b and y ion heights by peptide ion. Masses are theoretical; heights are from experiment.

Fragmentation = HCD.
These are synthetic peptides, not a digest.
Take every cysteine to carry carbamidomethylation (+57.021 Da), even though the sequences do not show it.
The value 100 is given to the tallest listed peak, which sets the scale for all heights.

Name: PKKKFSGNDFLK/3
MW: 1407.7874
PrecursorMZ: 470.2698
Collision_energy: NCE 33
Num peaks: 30
147.113 98 y1
226.155 29 b2
241.676 6 b4²⁺
260.197 30 y2
315.210 14 b5²⁺
354.250 7 b3
358.726 8 b6²⁺
387.237 5 b7²⁺
407.265 30 y3
444.259 9 b8²⁺
482.345 6 b4
501.772 100 b9²⁺
522.292 11 y4
528.280 16 y9²⁺
575.306 54 b10²⁺
592.327 39 y10²⁺
629.413 4 b5
631.848 15 b11²⁺
636.335 10 y5
656.375 48 y11²⁺
693.357 27 y6
716.445 2 b6
773.467 2 b7
780.389 42 y7
887.510 3 b8
927.457 37 y8
1002.537 11 b9
1055.552 24 y9
1149.605 9 b10
1183.647 5 y10

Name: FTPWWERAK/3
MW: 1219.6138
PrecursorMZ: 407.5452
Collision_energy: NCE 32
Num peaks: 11
147.113 4 y1
218.150 2 y2
249.123 16 b2
345.190 3 y5²⁺
374.251 11 y3
438.230 13 y6²⁺
486.756 37 y7²⁺
503.294 24 y4
537.280 3 y8²⁺
689.373 100 y5
875.452 57 y6

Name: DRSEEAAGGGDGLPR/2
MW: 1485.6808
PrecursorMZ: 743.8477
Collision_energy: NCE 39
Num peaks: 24
175.119 19 y1
272.135 12 b2
272.172 24 y2
359.167 3 b3
385.256 2 y3
442.277 100 y4
488.210 8 b4
614.326 1 y6
617.253 12 b5
671.347 5 y7
686.334 46 y14²⁺
688.290 5 b6
728.369 18 y8
759.327 9 b7
799.406 21 y9
816.348 3 b8
870.443 25 y10
873.370 1 b9
930.391 13 b10
999.485 15 y11
1045.418 45 b11
1102.440 23 b12
1128.528 7 y12
1215.560 21 y13

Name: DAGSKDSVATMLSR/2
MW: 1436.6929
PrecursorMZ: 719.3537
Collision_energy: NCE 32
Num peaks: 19
175.119 11 y1
187.071 12 b2
244.093 13 b3
262.151 6 y2
331.125 11 b4
506.276 6 y4
554.295 20 y10²⁺
574.247 6 b6
597.811 12 y11²⁺
607.323 20 y5
626.322 27 y12²⁺
661.279 4 b7
661.840 31 y13²⁺
678.360 51 y6
777.429 21 y7
864.461 56 y8
979.488 100 y9
1107.583 21 y10
1251.636 6 y12

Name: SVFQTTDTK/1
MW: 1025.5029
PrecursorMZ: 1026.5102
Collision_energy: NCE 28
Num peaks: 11
248.160 37 y2
334.176 19 b3
363.187 25 y3
462.235 23 b4
464.235 67 y4
563.282 33 b5
565.283 100 y5
693.341 42 y6
779.357 36 b7
840.410 80 y7
880.405 20 b8

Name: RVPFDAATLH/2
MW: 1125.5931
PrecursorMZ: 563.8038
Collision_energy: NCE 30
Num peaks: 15
156.077 100 y1
256.177 4 b2
269.161 17 y2
343.685 2 b6²⁺
370.208 6 y3
379.203 2 b7²⁺
429.727 5 b8²⁺
441.246 2 y4
512.283 8 y5
615.325 20 b5
686.362 6 b6
757.399 12 b7
858.447 26 b8
871.431 3 y8
971.531 50 b9

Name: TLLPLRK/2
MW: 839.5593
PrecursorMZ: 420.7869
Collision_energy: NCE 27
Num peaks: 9
215.139 65 b2
257.179 8 y4²⁺
313.721 21 y5²⁺
328.223 6 b3
370.263 2 y6²⁺
416.298 2 y3
513.351 100 y4
626.435 57 y5
739.519 2 y6

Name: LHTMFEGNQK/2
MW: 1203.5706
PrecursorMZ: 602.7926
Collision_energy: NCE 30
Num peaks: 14
147.113 22 y1
251.150 100 b2
275.171 4 y2
352.198 17 b3
389.214 7 y3
446.236 20 y4
483.238 3 b4
546.251 46 y9²⁺
575.278 8 y5
630.307 5 b5
722.347 21 y6
853.387 28 y7
930.414 3 b8
954.435 99 y8

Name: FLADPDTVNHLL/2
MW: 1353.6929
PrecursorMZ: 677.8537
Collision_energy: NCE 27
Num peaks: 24
132.102 1 y1
245.186 2 y2
261.160 73 b2
332.197 17 b3
382.245 4 y3
447.224 33 b4
454.745 22 y8²⁺
496.288 7 y4
512.259 5 y9²⁺
547.777 1 y10²⁺
555.764 6 b10²⁺
595.356 3 y5
604.320 3 y11²⁺
612.306 4 b11²⁺
696.404 9 y6
760.351 1 b7
811.431 4 y7
859.420 2 b8
908.484 100 y8
973.463 1 b9
1023.511 33 y9
1094.548 80 y10
1110.521 3 b10
1207.632 4 y11